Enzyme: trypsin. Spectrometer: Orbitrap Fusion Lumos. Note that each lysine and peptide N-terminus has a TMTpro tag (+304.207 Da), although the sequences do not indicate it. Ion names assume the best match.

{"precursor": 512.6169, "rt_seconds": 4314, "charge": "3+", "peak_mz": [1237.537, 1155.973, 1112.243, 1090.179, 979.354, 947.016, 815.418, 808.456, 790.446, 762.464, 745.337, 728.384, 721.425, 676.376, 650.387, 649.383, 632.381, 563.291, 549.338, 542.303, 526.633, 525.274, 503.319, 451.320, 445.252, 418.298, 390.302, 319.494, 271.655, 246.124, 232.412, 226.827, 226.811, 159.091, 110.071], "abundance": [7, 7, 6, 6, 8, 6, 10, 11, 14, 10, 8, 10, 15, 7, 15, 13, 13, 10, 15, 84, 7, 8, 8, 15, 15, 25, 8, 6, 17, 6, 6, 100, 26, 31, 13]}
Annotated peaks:
445.252  y(4)
542.303  y(5) +P
271.655  y(5) 2+
728.384  y(6) +W
815.418  y(7) +S
418.298  b(1) +L
549.338  b(2) +M
650.387  b(3) +T
721.425  b(4) +A
808.456  b(5) +S
525.274  y(5)-NH3
632.381  b(3)-H2O
790.446  b(5)-H2O
390.302  a(1)
159.091  immonium W
Interpretation: LMTASWPGNVR
P(correct): 99%
PTMs: only the fixed ones | Chemical formula: C62[13C]7H111N17[15N]2O18S | Calculated mass: 1534.8251 Da | Error: +2.5 ppm | Intensity explained: 52% | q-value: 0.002 | Precursor neutral mass: 1534.829 Da | Residues whose order the peaks leave open: G8-R11